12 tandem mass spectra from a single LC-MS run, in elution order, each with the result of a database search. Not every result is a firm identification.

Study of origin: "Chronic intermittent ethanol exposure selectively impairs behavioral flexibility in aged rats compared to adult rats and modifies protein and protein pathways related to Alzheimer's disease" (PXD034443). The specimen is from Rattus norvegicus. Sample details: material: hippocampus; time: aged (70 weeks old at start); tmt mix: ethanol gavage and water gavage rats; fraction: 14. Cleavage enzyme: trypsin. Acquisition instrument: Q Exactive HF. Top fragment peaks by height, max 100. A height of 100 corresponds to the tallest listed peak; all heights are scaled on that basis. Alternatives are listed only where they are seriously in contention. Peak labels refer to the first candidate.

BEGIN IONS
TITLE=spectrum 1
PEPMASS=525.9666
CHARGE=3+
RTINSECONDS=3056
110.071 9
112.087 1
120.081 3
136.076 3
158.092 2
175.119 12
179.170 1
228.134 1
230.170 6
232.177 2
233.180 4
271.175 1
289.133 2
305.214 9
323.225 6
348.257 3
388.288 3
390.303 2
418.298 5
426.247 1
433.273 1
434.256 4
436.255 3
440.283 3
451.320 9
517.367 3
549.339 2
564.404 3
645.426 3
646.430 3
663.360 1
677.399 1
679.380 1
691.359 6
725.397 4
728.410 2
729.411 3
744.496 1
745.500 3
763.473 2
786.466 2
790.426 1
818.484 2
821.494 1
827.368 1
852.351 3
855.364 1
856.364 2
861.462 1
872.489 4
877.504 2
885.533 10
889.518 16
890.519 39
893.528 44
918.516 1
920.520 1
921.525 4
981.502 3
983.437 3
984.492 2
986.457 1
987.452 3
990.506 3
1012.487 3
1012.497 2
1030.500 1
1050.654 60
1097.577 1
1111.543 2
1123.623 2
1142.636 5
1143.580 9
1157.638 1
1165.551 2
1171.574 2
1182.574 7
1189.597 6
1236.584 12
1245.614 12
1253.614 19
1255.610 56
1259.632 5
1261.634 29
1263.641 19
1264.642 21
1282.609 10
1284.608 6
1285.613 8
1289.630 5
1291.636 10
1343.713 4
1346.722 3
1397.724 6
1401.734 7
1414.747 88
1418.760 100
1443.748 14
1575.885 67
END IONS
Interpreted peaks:
451.32	y1
564.40	y2
786.47	y4
885.53	y5
1142.64	y7
434.26	b1
691.36	b3
790.43	b4
861.46	b5
1012.49	b6
663.36	a3
984.49	a6
1575.89	parent
305.21	intact tag
Proposed peptide: (+304.21)-EQEVAELK(+304.21) with a sodium ion in place of a proton (+21.982 Da); the site is not settled
Estimated confidence: 40%

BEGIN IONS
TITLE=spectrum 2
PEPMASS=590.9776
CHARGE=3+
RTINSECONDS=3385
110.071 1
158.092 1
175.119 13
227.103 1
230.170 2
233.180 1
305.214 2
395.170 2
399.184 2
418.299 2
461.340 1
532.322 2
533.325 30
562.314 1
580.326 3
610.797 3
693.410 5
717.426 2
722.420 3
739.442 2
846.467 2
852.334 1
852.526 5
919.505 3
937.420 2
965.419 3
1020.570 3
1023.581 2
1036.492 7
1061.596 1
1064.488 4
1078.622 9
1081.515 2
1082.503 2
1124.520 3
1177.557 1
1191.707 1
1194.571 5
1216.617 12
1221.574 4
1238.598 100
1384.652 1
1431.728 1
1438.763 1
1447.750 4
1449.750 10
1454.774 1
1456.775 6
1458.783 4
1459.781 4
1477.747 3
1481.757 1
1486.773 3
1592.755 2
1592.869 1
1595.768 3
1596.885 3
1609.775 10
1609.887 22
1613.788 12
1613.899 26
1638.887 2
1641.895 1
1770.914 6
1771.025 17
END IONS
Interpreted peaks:
175.12	y1
717.43	y6
846.47	y7
1238.60	y11
418.30	b1
533.33	b2
1384.65	b10
158.09	y1-NH3
1124.52	y10-NH3
1221.57	y11-NH3
610.80	y11-H2O++
1036.49	b7-H2O
1770.91	parent
305.21	intact tag
Proposed peptide: (+304.21)-LDPGSEETQTLVR with a sodium ion in place of a proton (+21.982 Da) (unlocalised)
Estimated confidence: 90%

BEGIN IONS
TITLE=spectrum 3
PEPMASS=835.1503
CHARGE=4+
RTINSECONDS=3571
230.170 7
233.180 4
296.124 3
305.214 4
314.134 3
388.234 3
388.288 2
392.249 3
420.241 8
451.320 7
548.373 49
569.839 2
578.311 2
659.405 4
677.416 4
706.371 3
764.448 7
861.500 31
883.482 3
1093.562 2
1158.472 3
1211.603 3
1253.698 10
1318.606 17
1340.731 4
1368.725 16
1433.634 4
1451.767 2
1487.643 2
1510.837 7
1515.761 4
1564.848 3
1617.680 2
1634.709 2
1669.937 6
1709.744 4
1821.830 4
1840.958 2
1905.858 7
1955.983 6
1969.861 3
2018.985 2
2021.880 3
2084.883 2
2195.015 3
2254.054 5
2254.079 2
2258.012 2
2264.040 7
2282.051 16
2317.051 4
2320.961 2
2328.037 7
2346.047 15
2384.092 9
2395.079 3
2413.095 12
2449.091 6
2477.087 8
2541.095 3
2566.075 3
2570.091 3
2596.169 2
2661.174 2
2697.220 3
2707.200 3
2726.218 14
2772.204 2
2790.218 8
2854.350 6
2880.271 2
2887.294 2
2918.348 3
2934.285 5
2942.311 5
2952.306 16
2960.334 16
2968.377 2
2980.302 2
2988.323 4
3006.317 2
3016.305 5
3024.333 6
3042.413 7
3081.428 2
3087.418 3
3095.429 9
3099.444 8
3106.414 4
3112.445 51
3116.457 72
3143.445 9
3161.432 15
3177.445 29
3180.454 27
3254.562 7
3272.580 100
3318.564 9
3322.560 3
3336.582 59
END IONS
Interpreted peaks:
451.32	y1
548.37	y2
677.42	y3
764.45	y4
861.50	y5
1433.63	y10
1709.74	y12
1969.86	y14
2084.88	y15
2918.35	y20
420.24	b1
578.31	b3
706.37	b4
569.84	b5++
1253.70	b6
1368.73	b7
1515.76	b8
2346.05	b15
2477.09	b16
2661.17	b18
2790.22	b19
2887.29	b20
659.41	y3-H2O
1905.86	y14-CH4SO
2854.35	y20-CH4SO
1451.77	b8-CH4SO
1564.85	b9-CH4SO
1840.96	b11-CH4SO
2195.02	b14-CH4SO
2282.05	b15-CH4SO
2328.04	b15-H2O
2413.10	b16-CH4SO
2726.22	b19-CH4SO
2772.20	b19-H2O
392.25	a1
1340.73	a7
2449.09	a16
296.12	PSE-H2O internal
314.13	PSE internal
305.21	intact tag
Proposed peptide: (+304.21)-DSAQK(+304.21)DDM(+15.99)IFEDC(+57.02)GSMPSEPK(+304.21) with a sodium ion in place of a proton (+21.982 Da) (unlocalised)
Estimated confidence: 90%

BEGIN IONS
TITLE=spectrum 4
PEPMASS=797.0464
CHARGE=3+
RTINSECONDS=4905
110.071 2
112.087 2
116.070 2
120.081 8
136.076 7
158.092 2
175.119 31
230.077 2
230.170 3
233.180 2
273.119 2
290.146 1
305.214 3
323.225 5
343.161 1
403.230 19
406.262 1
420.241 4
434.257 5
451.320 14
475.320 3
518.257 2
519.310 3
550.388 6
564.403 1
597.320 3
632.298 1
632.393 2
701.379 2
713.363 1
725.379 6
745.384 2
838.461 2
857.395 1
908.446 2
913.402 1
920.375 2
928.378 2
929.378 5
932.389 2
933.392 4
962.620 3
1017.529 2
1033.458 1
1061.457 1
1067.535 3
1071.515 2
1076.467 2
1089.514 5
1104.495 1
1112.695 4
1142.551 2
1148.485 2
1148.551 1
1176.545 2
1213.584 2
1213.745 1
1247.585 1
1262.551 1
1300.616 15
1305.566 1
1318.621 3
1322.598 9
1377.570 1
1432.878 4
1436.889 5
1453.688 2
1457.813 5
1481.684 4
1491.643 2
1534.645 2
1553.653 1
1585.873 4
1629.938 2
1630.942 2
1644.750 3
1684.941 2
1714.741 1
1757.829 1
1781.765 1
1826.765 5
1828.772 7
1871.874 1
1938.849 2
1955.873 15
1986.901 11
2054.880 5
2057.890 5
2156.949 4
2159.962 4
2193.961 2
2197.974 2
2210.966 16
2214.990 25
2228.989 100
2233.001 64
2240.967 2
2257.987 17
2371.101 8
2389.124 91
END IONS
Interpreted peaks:
175.12	y1
290.15	y2
403.23	y3
518.26	y4
632.30	y5
745.38	y6
908.45	y7
1071.52	y8
1142.55	y9
1213.58	y10
1300.62	y11
1955.87	y16
434.26	b1
597.32	b2
725.38	b3
838.46	b4
1089.51	b6
1176.55	b7
1247.59	b8
1318.62	b9
1481.68	b10
1644.75	b11
1757.83	b12
1871.87	b13
1986.90	b14
158.09	y1-NH3
273.12	y2-NH3
1534.65	y13-NH3
1938.85	y16-NH3
2197.97	b16-NH3
406.26	a1
1148.55	a7
1453.69	a10
2389.12	parent
343.16	LND internal
112.09	immonium R-NH3
136.08	immonium Y
305.21	intact tag
Proposed peptide: (+304.21)-EYQLNDSAAYYLNDLDR, carrying a sodium ion in place of a proton (+21.982 Da) at an undetermined site
Estimated confidence: 90%

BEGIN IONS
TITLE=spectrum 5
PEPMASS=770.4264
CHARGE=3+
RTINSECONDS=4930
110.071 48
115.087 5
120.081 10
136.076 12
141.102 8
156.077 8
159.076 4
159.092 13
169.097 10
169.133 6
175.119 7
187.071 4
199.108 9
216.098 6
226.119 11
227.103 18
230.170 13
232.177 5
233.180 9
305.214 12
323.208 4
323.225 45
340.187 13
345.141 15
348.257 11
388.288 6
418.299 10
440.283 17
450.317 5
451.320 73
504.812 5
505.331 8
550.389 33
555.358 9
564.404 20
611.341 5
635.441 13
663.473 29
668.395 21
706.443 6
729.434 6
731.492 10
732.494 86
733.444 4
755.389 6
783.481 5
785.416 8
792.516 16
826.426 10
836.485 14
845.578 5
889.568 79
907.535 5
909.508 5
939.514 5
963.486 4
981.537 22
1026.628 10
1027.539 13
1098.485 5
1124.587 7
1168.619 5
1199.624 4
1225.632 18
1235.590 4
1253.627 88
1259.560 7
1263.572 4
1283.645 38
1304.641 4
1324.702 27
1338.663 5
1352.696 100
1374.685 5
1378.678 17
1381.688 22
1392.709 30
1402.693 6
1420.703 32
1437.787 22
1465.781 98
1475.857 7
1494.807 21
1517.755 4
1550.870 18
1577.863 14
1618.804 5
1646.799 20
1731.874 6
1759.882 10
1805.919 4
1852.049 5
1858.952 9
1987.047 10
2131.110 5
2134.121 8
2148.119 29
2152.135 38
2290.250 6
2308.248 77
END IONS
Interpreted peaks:
451.32	y1
550.39	y2
663.47	y3
792.52	y4
889.57	y5
1026.63	y6
1168.62	b9
1283.65	b10
1420.70	b11
1517.76	b12
1646.80	b13
1759.88	b14
1858.95	b15
504.81	y6-H2O++
1402.69	b11-H2O
1392.71	a11
1618.80	a13
340.19	PEL internal
110.07	immonium H
120.08	immonium F
305.21	intact tag
Proposed peptide: (+304.21)-TGGEIASTFDHPELVK(+304.21)
Estimated confidence: 85%

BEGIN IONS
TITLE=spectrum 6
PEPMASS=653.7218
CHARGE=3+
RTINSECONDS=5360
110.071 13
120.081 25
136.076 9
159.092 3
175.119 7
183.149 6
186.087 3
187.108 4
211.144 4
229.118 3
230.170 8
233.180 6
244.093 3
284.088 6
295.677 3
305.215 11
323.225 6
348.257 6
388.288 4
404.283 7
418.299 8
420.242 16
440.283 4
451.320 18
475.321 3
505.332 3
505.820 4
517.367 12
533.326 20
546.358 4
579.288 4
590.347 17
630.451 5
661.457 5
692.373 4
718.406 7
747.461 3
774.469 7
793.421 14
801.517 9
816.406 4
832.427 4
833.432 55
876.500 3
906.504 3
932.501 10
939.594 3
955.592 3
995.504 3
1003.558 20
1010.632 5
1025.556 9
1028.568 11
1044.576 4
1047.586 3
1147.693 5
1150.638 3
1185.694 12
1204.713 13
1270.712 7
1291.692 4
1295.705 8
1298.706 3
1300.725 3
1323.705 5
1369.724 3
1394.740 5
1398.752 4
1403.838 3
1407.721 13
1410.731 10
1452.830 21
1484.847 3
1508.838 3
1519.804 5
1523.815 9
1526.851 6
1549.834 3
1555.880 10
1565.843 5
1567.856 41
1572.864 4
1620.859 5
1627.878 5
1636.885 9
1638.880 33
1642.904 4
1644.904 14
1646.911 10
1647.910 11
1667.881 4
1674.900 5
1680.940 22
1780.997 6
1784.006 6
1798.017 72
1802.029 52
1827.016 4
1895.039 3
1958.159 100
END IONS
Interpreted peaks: no ion series assigned
Proposed peptide: no confident match

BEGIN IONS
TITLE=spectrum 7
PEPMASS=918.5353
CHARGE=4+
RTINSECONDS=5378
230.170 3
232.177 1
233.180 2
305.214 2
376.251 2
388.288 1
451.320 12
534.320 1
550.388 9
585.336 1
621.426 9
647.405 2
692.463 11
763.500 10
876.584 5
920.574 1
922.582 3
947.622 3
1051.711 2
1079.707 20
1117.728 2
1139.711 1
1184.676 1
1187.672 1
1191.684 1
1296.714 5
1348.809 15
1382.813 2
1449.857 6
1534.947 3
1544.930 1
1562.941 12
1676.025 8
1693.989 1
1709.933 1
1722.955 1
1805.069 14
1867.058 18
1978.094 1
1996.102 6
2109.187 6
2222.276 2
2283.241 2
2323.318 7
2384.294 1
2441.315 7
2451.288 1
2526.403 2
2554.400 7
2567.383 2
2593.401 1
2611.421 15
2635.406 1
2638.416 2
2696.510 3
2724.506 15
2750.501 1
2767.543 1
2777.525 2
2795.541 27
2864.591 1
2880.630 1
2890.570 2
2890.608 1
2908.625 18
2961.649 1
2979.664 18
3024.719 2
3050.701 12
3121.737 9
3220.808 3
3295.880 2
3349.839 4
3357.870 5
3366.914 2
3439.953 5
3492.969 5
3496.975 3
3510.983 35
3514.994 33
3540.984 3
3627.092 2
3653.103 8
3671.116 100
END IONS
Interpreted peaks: no ion series assigned
Proposed peptide: no peptide assigned

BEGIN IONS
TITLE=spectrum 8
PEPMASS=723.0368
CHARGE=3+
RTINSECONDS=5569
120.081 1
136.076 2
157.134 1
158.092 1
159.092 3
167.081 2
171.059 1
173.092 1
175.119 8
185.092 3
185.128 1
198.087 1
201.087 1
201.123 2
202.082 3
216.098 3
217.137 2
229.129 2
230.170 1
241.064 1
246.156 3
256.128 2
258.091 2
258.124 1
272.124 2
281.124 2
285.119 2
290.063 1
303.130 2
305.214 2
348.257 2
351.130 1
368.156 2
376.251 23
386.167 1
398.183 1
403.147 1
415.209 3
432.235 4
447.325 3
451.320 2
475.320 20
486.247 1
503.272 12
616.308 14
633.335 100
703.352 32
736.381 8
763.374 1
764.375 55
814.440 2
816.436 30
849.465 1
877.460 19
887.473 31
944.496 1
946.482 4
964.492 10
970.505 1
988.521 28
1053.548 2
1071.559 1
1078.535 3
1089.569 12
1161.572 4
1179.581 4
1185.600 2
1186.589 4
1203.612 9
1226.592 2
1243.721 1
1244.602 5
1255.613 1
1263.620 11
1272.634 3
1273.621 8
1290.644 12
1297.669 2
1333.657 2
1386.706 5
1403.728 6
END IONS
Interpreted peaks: no ion series assigned
Proposed peptide: no peptide assigned

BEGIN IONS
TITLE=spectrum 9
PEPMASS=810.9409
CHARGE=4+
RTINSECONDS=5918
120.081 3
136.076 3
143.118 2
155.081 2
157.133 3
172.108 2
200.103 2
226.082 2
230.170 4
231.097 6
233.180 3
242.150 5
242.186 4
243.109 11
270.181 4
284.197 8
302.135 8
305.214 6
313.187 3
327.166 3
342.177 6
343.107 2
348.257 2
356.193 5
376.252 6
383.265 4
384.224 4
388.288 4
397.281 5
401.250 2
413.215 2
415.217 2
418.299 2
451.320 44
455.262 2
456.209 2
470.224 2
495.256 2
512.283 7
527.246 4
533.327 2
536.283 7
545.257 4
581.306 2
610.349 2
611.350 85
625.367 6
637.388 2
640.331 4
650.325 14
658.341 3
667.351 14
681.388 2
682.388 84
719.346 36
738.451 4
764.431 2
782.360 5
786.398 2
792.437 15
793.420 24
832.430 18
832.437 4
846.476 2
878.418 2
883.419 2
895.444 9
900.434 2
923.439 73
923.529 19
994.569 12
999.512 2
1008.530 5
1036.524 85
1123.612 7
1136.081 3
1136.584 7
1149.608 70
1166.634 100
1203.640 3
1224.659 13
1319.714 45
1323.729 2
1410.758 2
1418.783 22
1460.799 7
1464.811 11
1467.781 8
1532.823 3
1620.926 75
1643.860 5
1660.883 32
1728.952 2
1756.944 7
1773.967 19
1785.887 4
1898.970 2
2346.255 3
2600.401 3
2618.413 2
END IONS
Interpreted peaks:
451.32	y1
611.35	y2
682.39	y3
923.53	y5
994.57	y6
1123.61	y7
1224.66	y8
1323.73	y9
1410.76	y10
1467.78	y11
376.25	b1
536.28	b2
650.33	b3
923.44	b5
1036.52	b6
1149.61	b7
1319.71	b8
1418.78	b9
1532.82	b10
1660.88	b11
1773.97	b12
792.44	y4-H2O
793.42	y4-NH3
1643.86	b11-NH3
1756.94	b12-NH3
348.26	a1
895.44	a5
1008.53	a6
172.11	QA-CO internal
200.10	QA internal
231.10	TE internal
242.15	QI internal
242.19	K(+42.01)V-CO internal
243.11	NQ internal
270.18	K(+42.01)V internal
284.20	LK(+42.01) internal
302.14	TEA internal
313.19	AIQ internal
342.18	VNQ internal
356.19	NQI internal
383.27	LK(+42.01)V internal
384.22	K(+42.01)VN internal
397.28	LLK(+42.01) internal
413.22	NQIG internal
415.22	TEAI internal
455.26	VNQI internal
512.28	K(+42.01)VNQ internal
143.12	immonium K(ac)
305.21	intact tag
Proposed peptide: (+304.21)-AC(+57.02)NC(+57.02)LLLK(+42.01)VNQIGSVTEAIQAC(+57.02)K(+304.21)
Estimated confidence: 90%

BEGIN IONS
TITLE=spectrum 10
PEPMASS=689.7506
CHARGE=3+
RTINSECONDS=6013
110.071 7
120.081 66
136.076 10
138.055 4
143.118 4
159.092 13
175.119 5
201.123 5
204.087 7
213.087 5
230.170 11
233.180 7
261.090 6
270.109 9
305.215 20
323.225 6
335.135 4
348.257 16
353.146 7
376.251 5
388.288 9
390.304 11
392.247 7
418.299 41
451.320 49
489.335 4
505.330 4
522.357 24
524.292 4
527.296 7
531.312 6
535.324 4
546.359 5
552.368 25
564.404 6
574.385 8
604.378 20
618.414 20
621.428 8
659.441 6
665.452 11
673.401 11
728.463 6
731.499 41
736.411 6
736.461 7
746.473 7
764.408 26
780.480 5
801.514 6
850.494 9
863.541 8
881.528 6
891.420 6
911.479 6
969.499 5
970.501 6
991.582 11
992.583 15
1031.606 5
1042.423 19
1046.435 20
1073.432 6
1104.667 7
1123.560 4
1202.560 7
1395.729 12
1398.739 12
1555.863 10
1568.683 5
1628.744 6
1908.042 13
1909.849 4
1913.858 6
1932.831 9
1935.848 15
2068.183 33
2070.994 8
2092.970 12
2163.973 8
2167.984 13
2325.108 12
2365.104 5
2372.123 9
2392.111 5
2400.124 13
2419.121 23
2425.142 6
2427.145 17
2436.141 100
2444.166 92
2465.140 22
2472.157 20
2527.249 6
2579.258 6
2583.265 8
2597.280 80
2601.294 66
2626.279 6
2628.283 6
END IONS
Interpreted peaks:
451.32	y1
522.36	y2
621.43	y3
850.49	y5
505.33	b2
618.41	b3
731.50	b4
991.58	b6
1104.67	b7
305.22	intact tag
Proposed peptide: (+304.21)-TVLIMELINN(+0.98)VAK(+304.21)
Estimated confidence: 80%
Runners-up: (+304.21)-TVLIMELIN(+0.98)NVAK(+304.21) (prob. 10%)

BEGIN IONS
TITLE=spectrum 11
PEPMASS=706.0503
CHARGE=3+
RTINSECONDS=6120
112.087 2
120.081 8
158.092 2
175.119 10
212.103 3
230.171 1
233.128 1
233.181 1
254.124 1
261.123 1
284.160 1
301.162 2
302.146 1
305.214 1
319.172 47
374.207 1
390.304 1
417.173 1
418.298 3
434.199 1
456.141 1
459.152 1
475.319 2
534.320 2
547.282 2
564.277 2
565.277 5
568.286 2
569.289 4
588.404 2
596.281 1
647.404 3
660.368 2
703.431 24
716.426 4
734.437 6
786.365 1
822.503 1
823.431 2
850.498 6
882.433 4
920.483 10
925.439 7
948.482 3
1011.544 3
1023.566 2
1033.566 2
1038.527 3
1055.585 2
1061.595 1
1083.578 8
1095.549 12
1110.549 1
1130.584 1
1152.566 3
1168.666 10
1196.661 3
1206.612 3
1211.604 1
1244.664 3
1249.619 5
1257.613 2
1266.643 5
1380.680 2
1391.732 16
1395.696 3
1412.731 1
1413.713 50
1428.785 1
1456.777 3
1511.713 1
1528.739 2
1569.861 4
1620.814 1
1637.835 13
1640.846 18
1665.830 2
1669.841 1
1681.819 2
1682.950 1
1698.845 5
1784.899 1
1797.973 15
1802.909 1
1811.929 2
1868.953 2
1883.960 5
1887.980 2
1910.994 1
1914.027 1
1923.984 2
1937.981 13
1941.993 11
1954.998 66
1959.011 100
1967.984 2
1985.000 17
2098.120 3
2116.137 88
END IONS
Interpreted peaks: no ion series assigned
Proposed peptide: no peptide assigned

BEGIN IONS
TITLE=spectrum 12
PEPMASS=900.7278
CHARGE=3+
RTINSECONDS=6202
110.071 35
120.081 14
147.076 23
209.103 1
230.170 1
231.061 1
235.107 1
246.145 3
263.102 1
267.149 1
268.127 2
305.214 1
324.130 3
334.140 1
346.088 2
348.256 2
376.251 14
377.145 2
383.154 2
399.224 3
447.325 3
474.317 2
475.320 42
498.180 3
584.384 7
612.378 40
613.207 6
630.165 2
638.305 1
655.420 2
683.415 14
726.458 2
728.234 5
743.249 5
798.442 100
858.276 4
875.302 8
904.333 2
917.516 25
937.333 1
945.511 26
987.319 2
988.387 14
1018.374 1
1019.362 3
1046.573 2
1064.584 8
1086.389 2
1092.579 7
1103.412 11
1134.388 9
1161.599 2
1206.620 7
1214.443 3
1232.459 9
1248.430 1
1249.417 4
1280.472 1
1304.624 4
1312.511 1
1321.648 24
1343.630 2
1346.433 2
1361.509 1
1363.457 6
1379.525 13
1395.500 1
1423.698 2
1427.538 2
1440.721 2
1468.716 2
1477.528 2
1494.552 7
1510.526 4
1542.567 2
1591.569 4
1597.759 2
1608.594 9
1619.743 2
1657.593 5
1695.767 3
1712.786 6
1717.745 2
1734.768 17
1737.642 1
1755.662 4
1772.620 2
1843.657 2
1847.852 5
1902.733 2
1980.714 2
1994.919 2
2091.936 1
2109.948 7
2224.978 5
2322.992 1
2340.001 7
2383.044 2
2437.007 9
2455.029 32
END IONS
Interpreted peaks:
147.08	y1
246.15	y2
383.15	y3
498.18	y4
613.21	y5
728.23	y6
875.30	y7
988.39	y8
1103.41	y9
1232.46	y10
1379.53	y11
1494.55	y12
1608.59	y13
1755.66	y14
1902.73	y15
376.25	b1
475.32	b2
612.38	b3
683.42	b4
798.44	b5
945.51	b6
1092.58	b7
1206.62	b8
1321.65	b9
1468.72	b10
1597.76	b11
1712.79	b12
2455.03	b18
858.28	y7-NH3
1086.39	y9-NH3
1214.44	y10-H2O
1361.51	y11-H2O
1477.53	y12-NH3
1591.57	y13-NH3
1737.64	y14-H2O
1304.62	b9-NH3
1695.77	b12-NH3
2437.01	b18-H2O
348.26	a1
447.33	a2
584.38	a3
655.42	a4
917.52	a6
1064.58	a7
1440.72	a10
209.10	HA internal
231.06	DD internal
235.11	DF-CO internal
263.10	DF internal
324.13	HAD internal
334.14	ADF internal
346.09	DDD internal
377.15	FND internal
110.07	immonium H
120.08	immonium F
305.21	intact tag
Proposed peptide: (+304.21)-AVHADFFNDFEDLFDDDDVQ and a sodium ion in place of a proton (+21.982 Da), position not fixed by the fragments
Estimated confidence: 90%